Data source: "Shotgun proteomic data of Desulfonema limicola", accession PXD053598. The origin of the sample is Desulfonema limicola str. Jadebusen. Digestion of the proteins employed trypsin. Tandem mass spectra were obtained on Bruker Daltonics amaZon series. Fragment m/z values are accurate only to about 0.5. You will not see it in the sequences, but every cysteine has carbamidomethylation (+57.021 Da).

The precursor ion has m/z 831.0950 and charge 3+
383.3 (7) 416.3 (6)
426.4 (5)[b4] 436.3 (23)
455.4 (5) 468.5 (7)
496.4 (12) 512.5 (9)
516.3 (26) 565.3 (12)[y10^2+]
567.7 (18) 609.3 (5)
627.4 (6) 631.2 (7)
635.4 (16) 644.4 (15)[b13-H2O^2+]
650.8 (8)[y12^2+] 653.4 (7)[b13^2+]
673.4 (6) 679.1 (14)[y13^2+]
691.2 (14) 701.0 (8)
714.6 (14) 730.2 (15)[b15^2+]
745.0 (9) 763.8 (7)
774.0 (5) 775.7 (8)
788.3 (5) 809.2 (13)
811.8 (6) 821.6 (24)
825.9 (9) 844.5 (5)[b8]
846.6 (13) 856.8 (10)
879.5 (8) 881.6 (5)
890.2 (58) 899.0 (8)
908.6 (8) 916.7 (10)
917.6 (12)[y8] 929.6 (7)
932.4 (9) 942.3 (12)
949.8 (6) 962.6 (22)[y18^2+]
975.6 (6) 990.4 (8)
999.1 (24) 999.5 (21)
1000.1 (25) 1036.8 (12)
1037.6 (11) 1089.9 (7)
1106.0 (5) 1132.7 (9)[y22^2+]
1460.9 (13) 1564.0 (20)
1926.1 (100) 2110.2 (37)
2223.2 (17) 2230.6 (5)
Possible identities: {"NLPTAAYIAGYGLGPDEITQALDK": "90%"}
Molecular formula: C112H175N27O37
Calculated mass: 2490.2642 Da
Precursor error: -0.4 ppm
Matched intensity: 14%
Protein: Methylenetetrahydrofolate reductase (metF, A0A975GJ03)
Residues: 72-95
Precursor neutral mass: 2490.263 Da